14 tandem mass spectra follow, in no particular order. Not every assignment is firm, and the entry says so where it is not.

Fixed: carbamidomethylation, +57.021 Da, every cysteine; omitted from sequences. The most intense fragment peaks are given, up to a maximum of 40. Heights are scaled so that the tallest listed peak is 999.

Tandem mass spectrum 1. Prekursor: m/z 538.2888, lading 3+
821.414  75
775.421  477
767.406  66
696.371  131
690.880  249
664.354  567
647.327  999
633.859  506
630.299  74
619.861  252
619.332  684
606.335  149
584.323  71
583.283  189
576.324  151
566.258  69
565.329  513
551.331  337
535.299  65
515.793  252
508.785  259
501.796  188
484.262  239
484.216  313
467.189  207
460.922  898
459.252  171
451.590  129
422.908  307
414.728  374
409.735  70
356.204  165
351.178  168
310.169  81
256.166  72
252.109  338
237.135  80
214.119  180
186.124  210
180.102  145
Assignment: AQRAGYKAAIVHNVD
Conf.: 99%
Close rivals: none found
Modifications: none | Chemical formula: C70H113N23O21 | Intensity explained: 65% | Organism: Mus musculus | Residues the ladder does not order: A1-R3, A4-G5, V14-D15
Fragment ions:
m/z 186.124: internal NV-CO
m/z 214.119: internal NV
m/z 237.135: internal VH
m/z 252.109: internal HN
m/z 256.166: internal AAI
m/z 351.178: internal VHN
m/z 356.204: b3
m/z 414.728: b8-H2O++
m/z 459.252: b9++
m/z 467.189: y4-NH3
m/z 484.216: y4
m/z 484.262: b5
m/z 515.793: b10++
m/z 565.329: b11++
m/z 566.258: y5-NH3
m/z 583.283: y5
m/z 619.332: a6
m/z 630.299: b6-NH3
m/z 633.859: b12++
m/z 647.327: b6
m/z 690.880: b13++
m/z 696.371: y6
m/z 767.406: y7
m/z 775.421: b7
m/z 821.414: y8-NH3

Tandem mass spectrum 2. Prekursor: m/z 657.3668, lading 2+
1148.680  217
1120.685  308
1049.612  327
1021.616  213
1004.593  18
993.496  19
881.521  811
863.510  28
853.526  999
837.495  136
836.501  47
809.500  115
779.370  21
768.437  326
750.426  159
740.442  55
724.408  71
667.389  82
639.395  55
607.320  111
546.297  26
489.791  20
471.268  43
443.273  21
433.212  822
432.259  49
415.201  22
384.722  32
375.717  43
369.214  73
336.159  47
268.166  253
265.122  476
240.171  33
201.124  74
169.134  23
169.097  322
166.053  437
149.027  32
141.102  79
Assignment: RLNSPVTIPAVM[+15.9949]
Conf.: 99%
Close rivals: none found
Modifications: oxidation on M12 | Chemical formula: C57H100N16O17S | Intensity explained: 91% | Organism: Mus musculus | Residues the ladder does not order: R1-S4, P5-V6
Fragment ions:
m/z 141.102: internal PA-CO
m/z 166.053: y1
m/z 169.097: internal PA
m/z 201.124: y2-CH4SO
m/z 265.122: y2
m/z 268.166: internal PAV
m/z 336.159: y3
m/z 369.214: y4-CH4SO
m/z 375.717: b7-H2O++
m/z 384.722: b7++
m/z 415.201: y4-H2O
m/z 432.259: b8-H2O++
m/z 433.212: y4
m/z 443.273: a4
m/z 471.268: b4
m/z 489.791: b9++
m/z 546.297: y5
m/z 639.395: a6
m/z 667.389: b6
m/z 740.442: a7
m/z 750.426: b7-H2O
m/z 768.437: b7
m/z 853.526: a8
m/z 863.510: b8-H2O
m/z 881.521: b8
m/z 1021.616: a10
m/z 1049.612: b10
m/z 1120.685: a11
m/z 1148.680: b11

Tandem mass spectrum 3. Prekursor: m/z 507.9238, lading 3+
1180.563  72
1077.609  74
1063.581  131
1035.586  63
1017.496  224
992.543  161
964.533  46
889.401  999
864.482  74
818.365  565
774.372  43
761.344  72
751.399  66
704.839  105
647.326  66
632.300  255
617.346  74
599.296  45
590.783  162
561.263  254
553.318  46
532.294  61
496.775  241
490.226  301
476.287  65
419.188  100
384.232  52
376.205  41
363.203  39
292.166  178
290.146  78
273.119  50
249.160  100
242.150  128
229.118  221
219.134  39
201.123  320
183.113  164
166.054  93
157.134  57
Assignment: LPNQNLALGAAGNPGD
Conf.: 75%
Close rivals: DLLLNEGSM[+15.9949]GKNKS (prob. 5%)
The fragments do not clearly separate these candidates.
Fragment ions (first sequence):
m/z 751.399: b7
m/z 864.482: b8
m/z 992.543: b10
m/z 1063.581: b11
m/z 1180.563: y13-NH3

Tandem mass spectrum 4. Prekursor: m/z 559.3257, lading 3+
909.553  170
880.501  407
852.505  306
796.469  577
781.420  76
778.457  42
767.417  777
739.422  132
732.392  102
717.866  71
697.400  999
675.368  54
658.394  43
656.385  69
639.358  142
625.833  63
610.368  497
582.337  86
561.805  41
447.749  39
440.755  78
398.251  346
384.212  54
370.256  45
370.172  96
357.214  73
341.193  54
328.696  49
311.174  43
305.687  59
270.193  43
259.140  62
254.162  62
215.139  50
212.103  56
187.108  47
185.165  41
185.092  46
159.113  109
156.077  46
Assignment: RLQPSGQLVSPRPAGL
Conf.: 99%
Close rivals: none found
Modifications: none | Chemical formula: C73H126N24O21 | Intensity explained: 86% | Organism: Mus musculus | Residues the ladder does not order: R1-L2, P4-S5, P11-R12, P13-L16
Fragment ions:
m/z 159.113: internal VS-CO
m/z 185.092: internal PS
m/z 187.108: internal VS
m/z 254.162: internal PR
m/z 270.193: b2
m/z 305.687: y6++
m/z 311.174: b6-H2O++
m/z 341.193: internal SPR
m/z 357.214: y4
m/z 370.172: internal QPSG
m/z 370.256: a3
m/z 384.212: b7++
m/z 398.251: b3
m/z 440.755: b8++
m/z 582.337: b5
m/z 610.368: y6
m/z 639.358: b6
m/z 697.400: y7
m/z 739.422: a7
m/z 767.417: b7
m/z 778.457: y8-H2O
m/z 796.469: y8
m/z 852.505: a8
m/z 880.501: b8
m/z 909.553: y9

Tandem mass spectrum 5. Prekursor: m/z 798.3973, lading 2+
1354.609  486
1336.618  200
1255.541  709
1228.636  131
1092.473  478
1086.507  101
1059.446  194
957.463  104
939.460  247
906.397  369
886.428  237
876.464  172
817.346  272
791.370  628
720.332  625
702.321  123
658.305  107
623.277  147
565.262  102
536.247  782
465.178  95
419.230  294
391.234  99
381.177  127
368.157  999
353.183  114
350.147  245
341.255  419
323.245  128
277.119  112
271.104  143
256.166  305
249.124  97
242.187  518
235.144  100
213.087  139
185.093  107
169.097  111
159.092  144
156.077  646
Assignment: IKVYWDAPSPAPDH
Conf.: 99%
Close rivals: none found
Modifications: none | Chemical formula: C75H106N18O21 | Intensity explained: 79% | Organism: Mus musculus | Residues the ladder does not order: I1-K2, P10-A11
Fragment ions:
m/z 156.077: y1
m/z 159.092: Imm-W
m/z 169.097: internal AP
m/z 185.093: internal PS
m/z 213.087: internal PD
m/z 242.187: b2
m/z 271.104: y2
m/z 323.245: b3-H2O
m/z 341.255: b3
m/z 350.147: y3-H2O
m/z 353.183: internal APSP
m/z 368.157: y3
m/z 381.177: internal PAPD
m/z 391.234: internal KVY
m/z 465.178: internal YWD
m/z 536.247: y5
m/z 565.262: internal PSPAPD
m/z 623.277: y6
m/z 702.321: y7-H2O
m/z 720.332: y7
m/z 791.370: y8
m/z 876.464: b7
m/z 906.397: y9
m/z 1092.473: y10
m/z 1228.636: b11
m/z 1255.541: y11
m/z 1354.609: y12

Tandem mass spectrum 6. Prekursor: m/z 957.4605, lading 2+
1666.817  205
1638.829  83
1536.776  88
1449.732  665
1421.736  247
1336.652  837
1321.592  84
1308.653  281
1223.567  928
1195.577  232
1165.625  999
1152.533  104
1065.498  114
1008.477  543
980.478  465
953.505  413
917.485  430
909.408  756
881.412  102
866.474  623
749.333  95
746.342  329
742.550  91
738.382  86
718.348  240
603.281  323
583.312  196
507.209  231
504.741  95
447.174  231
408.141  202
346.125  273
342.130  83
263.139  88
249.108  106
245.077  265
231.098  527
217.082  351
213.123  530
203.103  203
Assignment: DSRTNTAYVGSAILSEET
Conf.: 99%
Close rivals: none found
Modifications: none | Chemical formula: C79H128N22O33 | Intensity explained: 62% | Organism: Mus musculus | Residues the ladder does not order: D1-A7, E17-T18
Fragment ions:
m/z 217.082: internal SE
m/z 231.098: y2-H2O
m/z 249.108: y2
m/z 263.139: internal YV
m/z 346.125: internal SEE
m/z 447.174: y4-H2O
m/z 504.741: b9++
m/z 603.281: b12-H2O++
m/z 718.348: a7
m/z 746.342: b7
m/z 881.412: a8
m/z 909.408: b8
m/z 980.478: a9
m/z 1008.477: b9
m/z 1065.498: b10
m/z 1152.533: b11
m/z 1195.577: a12
m/z 1223.567: b12
m/z 1308.653: a13
m/z 1336.652: b13
m/z 1421.736: a14
m/z 1449.732: b14
m/z 1536.776: b15

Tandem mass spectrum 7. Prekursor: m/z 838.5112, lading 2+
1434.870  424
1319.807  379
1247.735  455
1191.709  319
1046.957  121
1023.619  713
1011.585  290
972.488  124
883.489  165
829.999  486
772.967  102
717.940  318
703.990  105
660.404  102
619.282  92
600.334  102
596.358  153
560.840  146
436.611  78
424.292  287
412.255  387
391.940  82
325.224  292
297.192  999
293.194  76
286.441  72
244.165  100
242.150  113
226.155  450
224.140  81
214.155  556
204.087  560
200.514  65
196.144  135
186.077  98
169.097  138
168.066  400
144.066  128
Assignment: QIPKVVKSPSSLPAKP
Conf.: 90%
Close rivals: none found
Modifications: none | Chemical formula: C77H134N20O21 | Intensity explained: 67% | Organism: Mus musculus | Residues the ladder does not order: Q1-I2, P3-V6, S8-L12, P13-A14, K15-P16
Fragment ions:
m/z 169.097: internal PA
m/z 214.155: a2
m/z 224.140: b2-H2O
m/z 226.155: y2-H2O
m/z 242.150: b2
m/z 244.165: y2
m/z 297.192: y3-H2O
m/z 325.224: internal PKV
m/z 412.255: y4
m/z 424.292: internal PKVV
m/z 596.358: y12-H2O++
m/z 660.404: y13-H2O++
m/z 717.940: y14++
m/z 829.999: precursor-NH3++
m/z 883.489: y9
m/z 1011.585: y10
m/z 1191.709: y12-H2O
m/z 1247.735: b12-NH3
m/z 1319.807: y13-H2O
m/z 1434.870: y14

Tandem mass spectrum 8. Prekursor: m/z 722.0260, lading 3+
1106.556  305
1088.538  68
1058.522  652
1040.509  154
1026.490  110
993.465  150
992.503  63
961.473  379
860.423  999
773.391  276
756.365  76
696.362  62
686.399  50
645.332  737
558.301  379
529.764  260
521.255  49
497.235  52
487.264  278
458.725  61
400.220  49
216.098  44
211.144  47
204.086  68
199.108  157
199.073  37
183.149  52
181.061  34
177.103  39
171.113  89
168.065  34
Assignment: IPSSKSTGFSNPTSQSASQRP
Conf.: 90%
Close rivals: none found
Modifications: none | Chemical formula: C90H146N28O34 | Intensity explained: 88% | Organism: Mus musculus | Residues the ladder does not order: I1-P2, S3-S10, S18-P21
Fragment ions:
m/z 171.113: internal PT-CO
m/z 183.149: a2
m/z 199.108: internal PT
m/z 211.144: b2
m/z 216.098: internal SQ
m/z 400.220: internal PSSK
m/z 487.264: y4
m/z 521.255: y10-NH3++
m/z 529.764: y10++
m/z 558.301: y5
m/z 645.332: y6
m/z 756.365: y7-NH3
m/z 773.391: y7
m/z 860.423: y8
m/z 961.473: y9
m/z 992.503: b10
m/z 1040.509: y10-H2O
m/z 1058.522: y10
m/z 1088.538: b11-H2O
m/z 1106.556: b11

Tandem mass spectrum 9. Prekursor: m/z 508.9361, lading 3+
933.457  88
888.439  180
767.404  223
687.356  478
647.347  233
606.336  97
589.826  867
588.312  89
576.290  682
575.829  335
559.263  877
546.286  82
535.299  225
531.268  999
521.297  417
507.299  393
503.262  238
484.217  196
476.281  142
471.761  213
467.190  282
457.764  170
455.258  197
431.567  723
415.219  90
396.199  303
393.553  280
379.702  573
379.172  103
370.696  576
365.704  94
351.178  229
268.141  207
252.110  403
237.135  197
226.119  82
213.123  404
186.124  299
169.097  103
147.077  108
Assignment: [-17.0265]-QRAGYKAAIVHNVD
Conf.: 99%
Close rivals: none found
Modifications: cyclisation to pyroglutamate on the N-terminus | Chemical formula: C67H105N21O20 | Intensity explained: 60% | Organism: Mus musculus | Residues the ladder does not order: Q1-R2, A3-G4, N12-D14
Fragment ions:
m/z 237.135: internal VH
m/z 252.110: internal HN
m/z 268.141: b2
m/z 351.178: internal VHN
m/z 370.696: b7-H2O++
m/z 379.172: b4-NH3
m/z 379.702: b7++
m/z 396.199: b4
m/z 415.219: b8++
m/z 467.190: y4-NH3
m/z 471.761: b9++
m/z 484.217: y4
m/z 503.262: precursor-NH3+++
m/z 521.297: b10++
m/z 531.268: a5
m/z 559.263: b5
m/z 589.826: b11++
m/z 687.356: b6
m/z 767.404: y7

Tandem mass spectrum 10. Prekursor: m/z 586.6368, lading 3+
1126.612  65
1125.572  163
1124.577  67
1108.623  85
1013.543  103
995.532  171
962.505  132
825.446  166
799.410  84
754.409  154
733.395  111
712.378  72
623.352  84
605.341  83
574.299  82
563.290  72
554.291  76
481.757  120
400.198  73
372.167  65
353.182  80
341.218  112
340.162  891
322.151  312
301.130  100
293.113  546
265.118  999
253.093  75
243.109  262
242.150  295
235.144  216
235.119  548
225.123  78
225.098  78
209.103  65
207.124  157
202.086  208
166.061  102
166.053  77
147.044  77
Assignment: YELQVYHASITLPHS
Conf.: 99%
Close rivals: none found
Modifications: none | Chemical formula: C81H120N20O24 | Intensity explained: 75% | Organism: Mus musculus | Residues the ladder does not order: Y1-E2, L3-V5, S9-I10, T11-L12, H14-S15
Fragment ions:
m/z 207.124: internal PH-CO
m/z 209.103: internal HA
m/z 225.098: y2-H2O
m/z 235.119: internal PH
m/z 242.150: internal LQ
m/z 243.109: y2
m/z 265.118: a2
m/z 293.113: b2
m/z 301.130: internal YH
m/z 322.151: y3-H2O
m/z 340.162: y3
m/z 341.218: internal LQV
m/z 372.167: internal YHA
m/z 400.198: internal VYH
m/z 481.757: y9++
m/z 554.291: y5
m/z 563.290: y10++
m/z 733.395: y13++
m/z 754.409: y7
m/z 825.446: y8
m/z 962.505: y9
m/z 1125.572: y10

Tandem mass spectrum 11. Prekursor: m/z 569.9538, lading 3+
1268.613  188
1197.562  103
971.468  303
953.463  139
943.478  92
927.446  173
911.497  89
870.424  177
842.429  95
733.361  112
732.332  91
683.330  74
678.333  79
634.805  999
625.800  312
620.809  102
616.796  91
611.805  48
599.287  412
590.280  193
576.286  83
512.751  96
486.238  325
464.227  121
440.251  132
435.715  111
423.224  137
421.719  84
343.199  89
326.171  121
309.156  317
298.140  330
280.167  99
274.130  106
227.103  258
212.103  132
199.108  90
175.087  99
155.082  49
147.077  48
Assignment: EQRATFHTPEAPPNL
Conf.: 90%
Close rivals: none found
Modifications: none | Chemical formula: C75H114N22O24 | Intensity explained: 78% | Residues the ladder does not order: E1-F6, P9-E10, P13-L15
Fragment ions:
m/z 199.108: internal TP
m/z 212.103: internal PN
m/z 227.103: internal PE
m/z 298.140: internal PEA
m/z 309.156: internal PPN
m/z 326.171: y3-NH3
m/z 343.199: y3
m/z 423.224: y4-NH3
m/z 435.715: b7++
m/z 440.251: y4
m/z 486.238: b8++
m/z 590.280: b10-H2O++
m/z 599.287: b10++
m/z 625.800: b11-H2O++
m/z 634.805: b11++
m/z 683.330: b12++
m/z 733.361: b6
m/z 842.429: a7
m/z 870.424: b7
m/z 943.478: a8
m/z 953.463: b8-H2O
m/z 971.468: b8
m/z 1197.562: b10
m/z 1268.613: b11

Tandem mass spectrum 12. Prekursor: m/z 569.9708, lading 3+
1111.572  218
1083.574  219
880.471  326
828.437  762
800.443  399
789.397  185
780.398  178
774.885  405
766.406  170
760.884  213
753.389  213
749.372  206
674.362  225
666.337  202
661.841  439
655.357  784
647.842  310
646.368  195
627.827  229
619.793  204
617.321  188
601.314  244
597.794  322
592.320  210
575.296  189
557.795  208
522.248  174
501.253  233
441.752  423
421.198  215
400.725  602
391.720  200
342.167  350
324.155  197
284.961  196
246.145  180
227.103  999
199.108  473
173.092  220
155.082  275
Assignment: GPTYRGPVPWHTINL
Conf.: 90%
Close rivals: none found
Modifications: none | Chemical formula: C80H118N22O20 | Intensity explained: 24% | Organism: Mus musculus | Residues the ladder does not order: G1-P2, T3-R5, G6-V8, P9-W10, H11-I13, N14-L15
Fragment ions:
m/z 155.082: b2
m/z 246.145: y2
m/z 575.296: b5
m/z 666.337: b12-H2O++
m/z 780.398: b14-NH3++
m/z 800.443: a8
m/z 828.437: b8
m/z 880.471: y7
m/z 1083.574: a10
m/z 1111.572: b10

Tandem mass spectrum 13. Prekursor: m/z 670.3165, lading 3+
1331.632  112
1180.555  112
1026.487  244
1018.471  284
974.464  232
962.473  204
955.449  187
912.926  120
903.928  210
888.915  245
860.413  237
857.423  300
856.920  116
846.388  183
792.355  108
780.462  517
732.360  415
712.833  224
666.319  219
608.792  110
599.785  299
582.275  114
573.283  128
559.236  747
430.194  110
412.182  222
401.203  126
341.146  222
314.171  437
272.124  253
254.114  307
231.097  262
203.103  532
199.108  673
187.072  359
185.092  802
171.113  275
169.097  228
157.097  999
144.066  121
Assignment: SPSSAFTPAHAATSSHASPTP
Conf.: 90%
Close rivals: none found
Modifications: none | Chemical formula: C86H129N25O31 | Intensity explained: 51% | Organism: Mus musculus | Residues the ladder does not order: S1-P2, S4-A5, F6-T7, P8-A9, A12-A17, P19-P21
Fragment ions:
m/z 157.097: a2
m/z 169.097: internal PA
m/z 185.092: b2
m/z 199.108: y2-H2O
m/z 254.114: b3-H2O
m/z 272.124: b3
m/z 314.171: y3
m/z 341.146: b4-H2O
m/z 401.203: y4
m/z 412.182: b5-H2O
m/z 430.194: b5
m/z 582.275: y12++
m/z 608.792: y13-H2O++
m/z 666.319: y14++
m/z 860.413: y18-H2O++
m/z 903.928: y19-H2O++
m/z 912.926: y19++
m/z 955.449: y10
m/z 1026.487: y11
m/z 1331.632: y14

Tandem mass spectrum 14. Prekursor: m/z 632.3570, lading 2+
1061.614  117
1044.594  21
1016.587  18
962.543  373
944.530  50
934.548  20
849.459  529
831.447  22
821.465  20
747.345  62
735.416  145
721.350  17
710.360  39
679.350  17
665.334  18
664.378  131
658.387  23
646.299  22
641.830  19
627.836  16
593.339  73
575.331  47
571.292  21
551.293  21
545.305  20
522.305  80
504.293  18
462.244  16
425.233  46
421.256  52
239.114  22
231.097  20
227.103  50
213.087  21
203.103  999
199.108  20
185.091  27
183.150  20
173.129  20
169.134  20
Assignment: IAVHTAAANLVPS
Conf.: 99%
Close rivals: none found
Modifications: none | Chemical formula: C56H94N16O17 | Intensity explained: 85% | Organism: Mus musculus | Residues the ladder does not order: I1-H4, P12-S13
Fragment ions:
m/z 185.091: y2-H2O
m/z 203.103: y2
m/z 239.114: internal HT
m/z 421.256: b4
m/z 425.233: b9++
m/z 504.293: b5-H2O
m/z 522.305: b5
m/z 575.331: b6-H2O
m/z 593.339: b6
m/z 664.378: b7
m/z 735.416: b8
m/z 821.465: a9
m/z 831.447: b9-H2O
m/z 849.459: b9
m/z 934.548: a10
m/z 944.530: b10-H2O
m/z 962.543: b10
m/z 1044.594: b11-NH3
m/z 1061.614: b11

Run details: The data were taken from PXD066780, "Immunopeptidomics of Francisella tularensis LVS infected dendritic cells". The peptides were not produced by a protease digestion step. The mass spectrometer used for acquisition was Q Exactive.